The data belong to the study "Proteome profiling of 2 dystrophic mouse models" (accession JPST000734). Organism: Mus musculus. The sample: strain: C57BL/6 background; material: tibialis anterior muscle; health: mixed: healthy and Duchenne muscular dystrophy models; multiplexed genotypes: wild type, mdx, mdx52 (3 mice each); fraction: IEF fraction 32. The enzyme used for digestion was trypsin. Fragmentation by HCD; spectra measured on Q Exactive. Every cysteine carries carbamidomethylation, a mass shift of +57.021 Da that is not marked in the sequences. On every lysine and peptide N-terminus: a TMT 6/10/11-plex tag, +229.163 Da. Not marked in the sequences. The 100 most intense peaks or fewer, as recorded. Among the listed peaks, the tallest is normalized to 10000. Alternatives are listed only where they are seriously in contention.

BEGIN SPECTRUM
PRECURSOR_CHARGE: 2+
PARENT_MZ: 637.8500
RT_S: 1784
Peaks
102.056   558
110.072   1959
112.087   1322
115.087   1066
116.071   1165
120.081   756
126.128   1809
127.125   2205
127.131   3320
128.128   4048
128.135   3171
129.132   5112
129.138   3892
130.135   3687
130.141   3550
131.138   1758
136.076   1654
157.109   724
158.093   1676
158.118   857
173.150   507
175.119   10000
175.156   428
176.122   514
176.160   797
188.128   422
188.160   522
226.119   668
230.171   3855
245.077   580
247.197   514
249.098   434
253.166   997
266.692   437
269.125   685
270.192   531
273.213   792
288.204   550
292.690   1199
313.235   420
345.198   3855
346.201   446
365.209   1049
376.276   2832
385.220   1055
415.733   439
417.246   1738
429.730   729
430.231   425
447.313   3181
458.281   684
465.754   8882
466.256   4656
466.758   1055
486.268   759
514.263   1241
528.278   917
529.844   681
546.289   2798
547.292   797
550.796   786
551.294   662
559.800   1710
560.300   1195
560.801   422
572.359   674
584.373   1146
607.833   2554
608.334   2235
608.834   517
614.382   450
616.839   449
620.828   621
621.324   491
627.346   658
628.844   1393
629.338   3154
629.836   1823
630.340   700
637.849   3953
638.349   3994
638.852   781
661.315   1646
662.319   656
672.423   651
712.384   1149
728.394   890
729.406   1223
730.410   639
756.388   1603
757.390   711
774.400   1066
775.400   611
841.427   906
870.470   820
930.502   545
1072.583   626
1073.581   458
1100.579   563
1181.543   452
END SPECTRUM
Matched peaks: 102.06 = Imm-E, 112.09 = Imm-R-NH3, 126.13 = reporter ion, 127.13 = reporter ion, 127.13 = reporter ion, 128.13 = reporter ion, 128.14 = reporter ion, 129.13 = reporter ion, 129.14 = reporter ion, 130.14 = reporter ion, 130.14 = reporter ion, 131.14 = reporter ion, 157.11 = y1-H2O, 158.09 = y1-NH3, 175.12 = y1, 176.12 = y1 13C, 230.17 = cleaved tag, 245.08 = int(DE), 270.19 = int(LR), 345.20 = b1, 346.20 = b1 13C, 365.21 = b4++, 385.22 = int(LRD), 417.25 = y3, 429.73 = b5++, 430.23 = b5++ 13C, 458.28 = b2, 465.75 = y7++, 466.26 = y7++ 13C, 466.76 = y7++ 13C2, 486.27 = b6++, 514.26 = int(LRDE), 528.28 = y4-H2O, 546.29 = y4, 547.29 = y4 13C, 550.80 = b7++, 551.29 = b7++ 13C, 614.38 = b3, 628.84 = precursor-H2O++, 629.34 = precursor-NH3++, 629.84 = precursor-NH3++ 13C, 630.34 = precursor-NH3++ 13C2, 637.85 = precursor++, 638.35 = precursor++ 13C, 638.85 = precursor++ 13C2, 661.32 = y5, 662.32 = y5 13C, 712.38 = b4-NH3, 729.41 = b4, 730.41 = b4 13C, 841.43 = b5-NH3, 930.50 = y7, 1072.58 = a7, 1073.58 = a7 13C, 1100.58 = b7
Assignment: DLRDELER
P(correct): 0.98
Modified residues: only the fixed ones | Molecular formula: C50[13C]4H92N15[15N]O19 | Error: +2.0 ppm | Matched intensity: 72% | Backbone bonds with an ion: 7 of 7 | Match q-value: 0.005 | Protein match: GTPase IMAP family member 4 (Gimap4, Q99JY3) | Position in protein: 265-272 | Observed mass: 1273.685 Da